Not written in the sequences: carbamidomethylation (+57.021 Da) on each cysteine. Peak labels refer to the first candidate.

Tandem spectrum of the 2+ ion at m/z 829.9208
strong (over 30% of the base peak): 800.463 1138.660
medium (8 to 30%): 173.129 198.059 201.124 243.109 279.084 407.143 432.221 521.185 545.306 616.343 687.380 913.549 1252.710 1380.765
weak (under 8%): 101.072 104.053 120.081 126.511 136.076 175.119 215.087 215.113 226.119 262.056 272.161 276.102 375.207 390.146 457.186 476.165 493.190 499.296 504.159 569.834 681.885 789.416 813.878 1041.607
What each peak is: 175.119 is y1 | 432.221 is y3 | 545.306 is y4 | 616.343 is y5 | 687.380 is y6 | 800.463 is y7 | 913.549 is y8 | 1041.607 is y9 | 1138.660 is y10 | 569.834 is y10²⁺ | 1252.710 is y11 | 1380.765 is y12 | 279.084 is b2 | 407.143 is b3 | 521.185 is b4 | 681.885 is y12-H2O²⁺ | 215.087 is b2-CH4SO | 457.186 is b4-CH4SO | 504.159 is b4-NH3 | 493.190 is a4 | 215.113 is int QN-CO | 226.119 is int PQ | 243.109 is int QN | 276.102 is int M[+15.9949]Q | 390.146 is int M[+15.9949]QN | 101.072 is imm. Q | 104.053 is imm. M
First choice: MM[+15.9949]QNPQILAALQER
Match confidence: fair, 75%
Also possible: M[+15.9949]MQNPQILAALQER - speculative, 25%
Positional isomers that this scan does not fully resolve.

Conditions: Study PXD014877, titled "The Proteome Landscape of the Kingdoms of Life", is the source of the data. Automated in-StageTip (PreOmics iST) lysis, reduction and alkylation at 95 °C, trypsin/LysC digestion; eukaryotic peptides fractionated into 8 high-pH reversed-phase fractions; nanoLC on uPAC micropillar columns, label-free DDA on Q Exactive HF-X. Experimental condition: organism: Gallus gallus; fraction: high-pH fraction 7. The proteins underwent trypsin digestion. Fragmentation by HCD.